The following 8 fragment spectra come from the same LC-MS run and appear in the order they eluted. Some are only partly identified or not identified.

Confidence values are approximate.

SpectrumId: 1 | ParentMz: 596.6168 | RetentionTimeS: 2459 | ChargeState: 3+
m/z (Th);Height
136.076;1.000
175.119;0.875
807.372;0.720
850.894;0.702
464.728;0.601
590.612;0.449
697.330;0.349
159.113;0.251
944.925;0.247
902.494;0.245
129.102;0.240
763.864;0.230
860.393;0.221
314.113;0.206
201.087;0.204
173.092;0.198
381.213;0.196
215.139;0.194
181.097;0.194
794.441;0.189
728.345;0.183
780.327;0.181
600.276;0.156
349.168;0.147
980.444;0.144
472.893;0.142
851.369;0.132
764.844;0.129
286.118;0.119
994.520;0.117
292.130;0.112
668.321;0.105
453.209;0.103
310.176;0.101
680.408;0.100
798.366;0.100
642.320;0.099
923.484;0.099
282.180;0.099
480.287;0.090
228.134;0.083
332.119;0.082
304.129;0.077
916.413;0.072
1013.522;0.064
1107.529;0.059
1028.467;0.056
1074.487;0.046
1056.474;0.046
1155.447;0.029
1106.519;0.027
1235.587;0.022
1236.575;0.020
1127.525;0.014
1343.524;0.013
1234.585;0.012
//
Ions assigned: y1 +R = 175.119, y3 +YD = 453.209, y4 +F = 600.276, y5 +P = 697.330, y5^2 = 349.168, y6 +Y = 860.393, y10^3 = 472.893, b7^2 = 464.728, b10^2 +YPF = 668.321, b12^2 +YD = 807.372, y4-NH3^2 = 292.130, y11-NH3^2 = 764.844, b8-NH3 = 1074.487, b12-H2O^2 = 798.366, a2 = 215.139, prec-H2O^3 = 590.612, Y immonium = 136.076
Likeliest peptide: ELERERDYPFYDR
ID confidence: probable, 90%
Other candidates: none in contention
Mass error: +0.6 ppm | Explained intensity: 51% | Protein: RNA-binding protein 15 (Rbm15, Q0VBL3) | Location: 325-337

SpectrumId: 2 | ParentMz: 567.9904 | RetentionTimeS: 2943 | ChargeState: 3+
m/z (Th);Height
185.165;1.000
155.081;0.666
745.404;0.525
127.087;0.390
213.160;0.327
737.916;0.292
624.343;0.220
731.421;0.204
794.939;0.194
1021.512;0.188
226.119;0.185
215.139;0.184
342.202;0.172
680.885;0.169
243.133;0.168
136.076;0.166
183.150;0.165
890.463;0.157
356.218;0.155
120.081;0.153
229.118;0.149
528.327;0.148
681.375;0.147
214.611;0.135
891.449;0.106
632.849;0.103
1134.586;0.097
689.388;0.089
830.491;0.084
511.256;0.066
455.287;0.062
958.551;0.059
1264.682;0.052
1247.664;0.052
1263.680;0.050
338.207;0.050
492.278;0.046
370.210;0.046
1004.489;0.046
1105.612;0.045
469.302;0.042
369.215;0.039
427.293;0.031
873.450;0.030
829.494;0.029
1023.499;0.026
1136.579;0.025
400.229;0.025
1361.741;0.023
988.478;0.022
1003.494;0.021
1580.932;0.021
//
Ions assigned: y7 = 890.463, y8 +M = 1021.512, y8^2 = 511.256, y9 +L = 1134.586, y10 +L = 1247.664, y10^2 = 624.343, y11^2 +I = 680.885, y12^2 +E = 745.404, y13^2 +V = 794.939, b2 +IV = 213.160, b3 +E = 342.202, b4 +I = 455.287, y7-NH3 = 873.450, y8-H2O = 1003.494, y8-NH3 = 1004.489, a2 = 185.165, a4 = 427.293, internal EI-CO = 215.139, internal VE = 229.118, internal EI = 243.133, internal EIL-H2O = 338.207, internal EIL = 356.218, internal KDR = 400.229, internal EILL = 469.302
Likeliest peptide: IVEILLMKDRETNK
ID confidence: confident, 99%
Other candidates: none in contention
Mass error: -0.1 ppm | Explained intensity: 54%

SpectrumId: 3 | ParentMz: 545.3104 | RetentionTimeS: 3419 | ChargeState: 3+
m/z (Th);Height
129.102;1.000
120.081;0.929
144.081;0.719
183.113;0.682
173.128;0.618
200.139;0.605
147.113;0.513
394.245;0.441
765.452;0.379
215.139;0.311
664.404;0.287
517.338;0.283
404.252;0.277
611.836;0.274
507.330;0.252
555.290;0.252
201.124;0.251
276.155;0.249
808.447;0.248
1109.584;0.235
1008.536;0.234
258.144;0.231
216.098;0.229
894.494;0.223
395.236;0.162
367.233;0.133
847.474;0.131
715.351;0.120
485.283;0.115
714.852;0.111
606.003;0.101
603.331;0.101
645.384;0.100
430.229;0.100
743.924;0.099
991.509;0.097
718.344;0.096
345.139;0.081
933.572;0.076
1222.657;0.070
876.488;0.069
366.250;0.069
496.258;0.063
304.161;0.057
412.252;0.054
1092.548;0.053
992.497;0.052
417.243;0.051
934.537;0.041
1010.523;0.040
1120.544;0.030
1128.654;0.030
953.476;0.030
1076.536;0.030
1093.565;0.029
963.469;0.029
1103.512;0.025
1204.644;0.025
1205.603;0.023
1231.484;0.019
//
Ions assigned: y1 +K = 147.113, y2 +E = 276.155, y3 +K = 404.252, y4 +L = 517.338, y5 +F = 664.404, y6 +T = 765.452, y7 +E = 894.494, y8 +N = 1008.536, y9 +T = 1109.584, y9^2 = 555.290, y10 +L = 1222.657, y10^2 = 611.836, b4 = 412.252, y1-H2O = 129.102, y2-H2O = 258.144, y7-H2O = 876.488, y8-NH3 = 991.509, y8-NH3^2 = 496.258, y9-NH3 = 1092.548, y10-H2O = 1204.644, y10-NH3^2 = 603.331, b4-H2O = 394.245, b5-H2O = 507.330, a2 = 200.139, internal LT = 215.139, internal TN = 216.098, internal TNE = 345.139, F immonium = 120.081
Likeliest peptide: QVALLTNETFLKEK
ID confidence: confident, 99%
Other candidates: none in contention
Mass error: +0.4 ppm | Explained intensity: 64% | Protein: Origin recognition complex subunit 3 (Orc3, Q9JK30) | Location: 390-403

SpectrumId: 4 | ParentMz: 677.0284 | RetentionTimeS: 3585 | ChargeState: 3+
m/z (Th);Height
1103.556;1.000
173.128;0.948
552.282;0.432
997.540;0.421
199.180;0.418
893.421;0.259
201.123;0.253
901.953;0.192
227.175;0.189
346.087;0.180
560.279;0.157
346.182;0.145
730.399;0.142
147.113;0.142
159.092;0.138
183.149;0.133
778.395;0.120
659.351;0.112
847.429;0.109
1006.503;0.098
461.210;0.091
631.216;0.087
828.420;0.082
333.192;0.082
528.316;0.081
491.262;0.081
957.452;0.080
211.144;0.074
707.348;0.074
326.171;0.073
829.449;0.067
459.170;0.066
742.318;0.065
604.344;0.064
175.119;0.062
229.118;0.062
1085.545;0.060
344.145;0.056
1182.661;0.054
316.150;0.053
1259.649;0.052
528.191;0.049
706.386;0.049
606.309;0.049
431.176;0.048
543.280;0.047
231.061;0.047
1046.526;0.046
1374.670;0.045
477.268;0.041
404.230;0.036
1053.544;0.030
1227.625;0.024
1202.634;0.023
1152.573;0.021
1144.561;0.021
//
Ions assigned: y1 +R = 175.119, y3 +NG = 346.182, y4 +D = 461.210, y5 +V = 560.279, y6 +V = 659.351, y8 +VA = 829.449, y10 +PA = 997.540, y12 +GK = 1182.661, y14^2 +TQ = 706.386, y16^2 +DE = 828.420, y17^2 +F = 901.953, b2 +LL = 227.175, b7 = 847.429, a2 = 199.180
Likeliest peptide: LLFDETQGKPAVAVVDNGR
ID confidence: confident, 99%
Other candidates: none in contention
Mass error: -0.3 ppm | Explained intensity: 28% | Protein: Structural maintenance of chromosomes flexible hinge domain-containing protein 1 (Smchd1, Q6P5D8) | Location: 169-187
Probable second peptide in the scan: MKGELEQTKDKLEQAQNELSAWK (4+, m/z 676.85): y1 = 147.113, y2 = 333.192, y3 = 404.230, y4 = 491.262, y5 = 604.344, y9 = 1046.526

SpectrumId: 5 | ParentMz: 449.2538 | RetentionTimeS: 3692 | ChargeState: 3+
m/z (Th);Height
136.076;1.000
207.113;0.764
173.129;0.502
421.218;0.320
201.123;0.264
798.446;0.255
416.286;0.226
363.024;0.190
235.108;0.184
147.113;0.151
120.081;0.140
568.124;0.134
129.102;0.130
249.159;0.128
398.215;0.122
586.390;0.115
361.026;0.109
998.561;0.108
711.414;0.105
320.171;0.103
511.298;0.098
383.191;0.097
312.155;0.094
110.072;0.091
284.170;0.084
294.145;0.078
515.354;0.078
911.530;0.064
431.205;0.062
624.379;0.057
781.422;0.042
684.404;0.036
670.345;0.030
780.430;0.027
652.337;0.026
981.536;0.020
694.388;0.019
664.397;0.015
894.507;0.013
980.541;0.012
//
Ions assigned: y1 +K = 147.113, y2 +H = 284.170, y3 +N = 398.215, y4 +I = 511.298, y5 +L = 624.379, y6 +S = 711.414, y7 +S = 798.446, y8 +L = 911.530, y9 +S = 998.561, b2 +AY = 235.108, y1-H2O = 129.102, y6-NH3 = 694.388, y7-H2O = 780.430, y7-NH3 = 781.422, y8-NH3 = 894.507, y9-NH3 = 981.536, a2 = 207.113, internal IS-CO = 173.129, internal IS = 201.123, H immonium = 110.072, Y immonium = 136.076
Likeliest peptide: AYISLSSLINHK
ID confidence: confident, 99%
Other candidates: none in contention
Mass error: -0.4 ppm | Explained intensity: 67% | Protein: Zinc finger protein 62 (Zfp62, Q8C827) | Location: 559-570

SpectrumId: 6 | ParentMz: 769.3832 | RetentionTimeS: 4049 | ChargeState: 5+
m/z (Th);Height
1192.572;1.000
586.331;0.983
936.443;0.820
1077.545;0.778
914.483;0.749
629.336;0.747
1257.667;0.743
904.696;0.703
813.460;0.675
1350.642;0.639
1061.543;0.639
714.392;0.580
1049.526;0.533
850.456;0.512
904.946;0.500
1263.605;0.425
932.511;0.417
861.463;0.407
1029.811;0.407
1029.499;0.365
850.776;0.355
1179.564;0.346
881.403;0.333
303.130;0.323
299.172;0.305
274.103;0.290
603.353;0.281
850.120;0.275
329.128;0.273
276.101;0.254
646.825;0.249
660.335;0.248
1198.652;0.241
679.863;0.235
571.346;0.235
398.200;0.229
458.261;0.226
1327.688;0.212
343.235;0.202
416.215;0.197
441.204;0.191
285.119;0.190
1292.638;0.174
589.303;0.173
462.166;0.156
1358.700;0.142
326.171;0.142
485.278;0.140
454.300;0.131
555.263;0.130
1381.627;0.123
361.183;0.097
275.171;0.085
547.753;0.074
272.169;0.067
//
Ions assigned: y2 +QK = 275.171, y7 = 861.463, y8 +A = 932.511, y9 +E = 1061.543, y11 +PV = 1257.667, y11^2 = 629.336, y12 +T = 1358.700, y12^2 = 679.863, y27^3 = 1029.499, y8-H2O = 914.483, internal SNT-H2O = 285.119, internal SNT = 303.130, internal PVE = 326.171, internal ISNT = 416.215
Likeliest peptide: DISNTLIMLADKHAKETEEESETPVEADLTEKQK
ID confidence: possible, 60%
Other candidates: none in contention
Probable second peptide in the scan: GMSADYEDVLDVPK (2+, m/z 769.86): b3 = 276.101, y3 = 343.235, y4 = 458.261, b5 = 462.166, y5 = 571.346, y9 = 1077.545, y10 = 1192.572, y11 = 1263.605, y12 = 1350.642

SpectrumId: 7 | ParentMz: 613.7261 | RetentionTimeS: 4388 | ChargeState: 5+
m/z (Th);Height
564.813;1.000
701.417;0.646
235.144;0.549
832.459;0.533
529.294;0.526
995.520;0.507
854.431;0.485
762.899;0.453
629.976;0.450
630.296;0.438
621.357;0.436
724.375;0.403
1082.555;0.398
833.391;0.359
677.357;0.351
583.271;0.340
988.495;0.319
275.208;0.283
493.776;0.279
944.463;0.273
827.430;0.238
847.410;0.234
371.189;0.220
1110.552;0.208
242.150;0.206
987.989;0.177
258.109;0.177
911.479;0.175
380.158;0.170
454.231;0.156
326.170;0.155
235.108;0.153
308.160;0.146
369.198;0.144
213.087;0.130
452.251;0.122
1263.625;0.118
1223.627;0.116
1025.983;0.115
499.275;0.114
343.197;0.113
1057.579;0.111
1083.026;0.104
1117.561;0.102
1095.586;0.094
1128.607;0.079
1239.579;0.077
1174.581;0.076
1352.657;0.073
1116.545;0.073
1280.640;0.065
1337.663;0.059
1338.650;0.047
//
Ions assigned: y2 +KK = 275.208, y8^2 = 493.776, y9 +A = 1057.579, y9^2 = 529.294, y10 +A = 1128.607, y10^2 = 564.813, y11^2 +L = 621.357, y4-H2O^2 = 242.150, b2-H2O = 213.087, b3-H2O = 326.170, b4-H2O = 454.231, b5-H2O = 583.271, b8-NH3 = 988.495, b9-H2O = 1116.545, b10-H2O = 1263.625, b14-NH3^2 = 847.410, b17-H2O^2 = 995.520, internal TLQ = 343.197, internal LQE = 371.189, internal PPEK = 452.251
Likeliest peptide: ETLQELYKEFKGDEILAATMRPPEKK
ID confidence: possible, 60%
Other candidates: none in contention

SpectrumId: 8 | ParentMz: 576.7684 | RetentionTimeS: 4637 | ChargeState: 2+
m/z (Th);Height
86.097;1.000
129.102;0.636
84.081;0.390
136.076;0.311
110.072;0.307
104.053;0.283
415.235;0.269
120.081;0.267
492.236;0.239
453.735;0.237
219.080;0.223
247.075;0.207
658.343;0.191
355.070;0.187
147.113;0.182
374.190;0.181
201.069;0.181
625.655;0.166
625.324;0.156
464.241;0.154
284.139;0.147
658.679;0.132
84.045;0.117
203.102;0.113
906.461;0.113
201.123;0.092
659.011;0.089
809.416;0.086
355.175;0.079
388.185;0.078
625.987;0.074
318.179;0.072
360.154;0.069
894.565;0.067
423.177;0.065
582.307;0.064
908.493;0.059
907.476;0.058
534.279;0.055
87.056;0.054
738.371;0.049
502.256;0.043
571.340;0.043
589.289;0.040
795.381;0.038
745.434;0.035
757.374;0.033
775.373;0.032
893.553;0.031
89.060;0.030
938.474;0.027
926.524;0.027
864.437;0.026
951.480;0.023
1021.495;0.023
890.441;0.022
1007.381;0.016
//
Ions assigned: y2 +WL = 318.179, y3 +P = 415.235, y5 +WH = 738.371, y6 +A = 809.416, y7 +P = 906.461, y7^2 = 453.735, y8 +D = 1021.495, b2 +MD = 247.075, y4-H2O = 534.279, a2 = 219.080, internal PAW = 355.175, internal PAWH = 492.236, internal PAWHP = 589.289, internal PAWHPW = 775.373, L/I immonium = 86.097, M immonium = 104.053, H immonium = 110.072
Likeliest peptide: MDPAWHPWL
ID confidence: confident, 99%
Other candidates: none in contention
Mass error: +0.0 ppm | Explained intensity: 41% | Protein: Transformation/transcription domain-associated protein (Trrap, Q80YV3) | Location: 2557-2565

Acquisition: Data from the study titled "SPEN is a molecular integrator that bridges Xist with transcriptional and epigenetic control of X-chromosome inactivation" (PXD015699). Sample origin: Mus musculus. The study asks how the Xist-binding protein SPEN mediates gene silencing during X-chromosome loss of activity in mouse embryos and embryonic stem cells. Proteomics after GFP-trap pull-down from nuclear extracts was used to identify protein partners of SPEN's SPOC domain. Recorded for this sample: material: nuclear extract; extract: GFP-trap immunoprecipitate. Proteins were cut into peptides with trypsin. How were the spectra acquired? On Q Exactive HF-X, using HCD.